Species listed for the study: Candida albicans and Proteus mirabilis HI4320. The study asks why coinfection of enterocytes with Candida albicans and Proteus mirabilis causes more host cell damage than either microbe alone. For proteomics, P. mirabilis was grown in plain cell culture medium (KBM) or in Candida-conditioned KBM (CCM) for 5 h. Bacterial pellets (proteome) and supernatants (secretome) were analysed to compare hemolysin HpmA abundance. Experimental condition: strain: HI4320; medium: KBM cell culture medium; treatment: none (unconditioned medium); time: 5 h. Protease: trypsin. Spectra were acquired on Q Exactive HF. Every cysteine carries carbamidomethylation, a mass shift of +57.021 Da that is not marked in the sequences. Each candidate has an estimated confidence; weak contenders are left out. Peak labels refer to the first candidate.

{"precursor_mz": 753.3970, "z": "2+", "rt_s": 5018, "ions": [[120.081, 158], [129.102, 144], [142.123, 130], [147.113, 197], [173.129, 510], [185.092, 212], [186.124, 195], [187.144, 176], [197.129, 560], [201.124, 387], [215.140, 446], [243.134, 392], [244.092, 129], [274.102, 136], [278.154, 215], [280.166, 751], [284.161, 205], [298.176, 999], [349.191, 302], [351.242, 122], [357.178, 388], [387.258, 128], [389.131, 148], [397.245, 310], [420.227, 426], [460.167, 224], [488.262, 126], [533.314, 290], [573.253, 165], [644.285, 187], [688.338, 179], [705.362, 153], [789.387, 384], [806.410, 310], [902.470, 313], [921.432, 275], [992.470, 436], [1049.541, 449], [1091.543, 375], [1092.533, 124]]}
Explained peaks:
147.11: y1 +K
278.15: y2 +M
349.19: y3 +A
420.23: y4 +A
533.31: y5 +I
705.36: y7 +GD
806.41: y8 +T
921.43: y9 +D
992.47: y10 +A
1091.54: y11 +V
215.14: b2 +LT
129.10: y1-H2O
688.34: y7-NH3
789.39: y8-NH3
197.13: b2-H2O
298.18: b3-H2O
397.25: b4-H2O
187.14: a2
173.13: int. TV-CO
201.12: int. TV
274.10: int. DTG
389.13: int. DTGD
Proposed peptides: {"LTTVVADTGDIAAMK": 0.99}
Calculated mass: 1504.7807 Da
Precursor error: -0.8 ppm
Matched intensity: 63%
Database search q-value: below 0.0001
Protein: Transaldolase (tal, B4F2V2)
Protein positions: 11-25
Taxon: Proteus mirabilis
Observed mass: 1504.779 Da
Order taken from the database: L1-T2, T3-V4, G9-D10
Likely interfering peptide: IENVFLTAEQANR, 2+, precursor 752.89. Ions: b2 243.13, b3 357.18, y4 488.26, y8 902.47, y9 1049.54